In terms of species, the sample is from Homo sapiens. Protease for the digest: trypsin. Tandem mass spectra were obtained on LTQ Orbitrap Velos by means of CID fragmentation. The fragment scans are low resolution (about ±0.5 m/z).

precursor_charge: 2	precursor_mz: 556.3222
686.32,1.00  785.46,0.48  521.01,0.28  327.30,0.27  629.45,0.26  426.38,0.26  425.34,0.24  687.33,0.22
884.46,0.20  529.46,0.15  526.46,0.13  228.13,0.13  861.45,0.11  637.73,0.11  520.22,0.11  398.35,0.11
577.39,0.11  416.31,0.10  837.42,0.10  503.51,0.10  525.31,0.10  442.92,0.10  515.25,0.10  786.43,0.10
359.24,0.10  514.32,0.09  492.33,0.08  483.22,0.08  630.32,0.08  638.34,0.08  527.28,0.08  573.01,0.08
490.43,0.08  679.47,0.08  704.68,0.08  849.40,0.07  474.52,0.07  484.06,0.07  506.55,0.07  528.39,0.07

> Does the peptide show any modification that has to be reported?
Modified: yes (a heavy SILAC label on K12).

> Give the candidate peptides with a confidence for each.
1. GAVVVGNVGFGK[Label:13C(6)15N(2)] (confidence 99%)

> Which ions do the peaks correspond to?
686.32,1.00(y7)  785.46,0.48(y8)  521.01,0.28(unassigned)  327.30,0.27(b4)  629.45,0.26(y6)  426.38,0.26(b5)  425.34,0.24(unassigned)  687.33,0.22(y7 isotope)
884.46,0.20(y9)  529.46,0.15(unassigned)  526.46,0.13(unassigned)  228.13,0.13(b3)  861.45,0.11(unassigned)  637.73,0.11(unassigned)  520.22,0.11(unassigned)  398.35,0.11(a5 or y4-H2O)
577.39,0.11(unassigned)  416.31,0.10(y4)  837.42,0.10(unassigned)  503.51,0.10(unassigned)  525.31,0.10(unassigned)  442.92,0.10(y9(2+))  515.25,0.10(y5)  786.43,0.10(y8 isotope)
359.24,0.10(y3)  514.32,0.09(unassigned)  492.33,0.08(y10(2+))  483.22,0.08(b6)  630.32,0.08(y6 isotope)  638.34,0.08(unassigned)  527.28,0.08(unassigned)  573.01,0.08(unassigned)
490.43,0.08(unassigned)  679.47,0.08(b8-NH3)  704.68,0.08(unassigned)  849.40,0.07(unassigned)  474.52,0.07(unassigned)  484.06,0.07(unassigned)  506.55,0.07(unassigned)  528.39,0.07(unassigned)

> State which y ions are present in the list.
y3, y4, y5, y6, y7, y8, y9 and y10.

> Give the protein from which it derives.
Protein TANC1 (TANC1, Q9C0D5), residues 409 to 420.

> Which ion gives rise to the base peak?
The annotation at m/z 686.32 is y7, which stands for the last 7 residues (GNVGFGK), charge 1+.

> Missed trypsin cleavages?
It has none.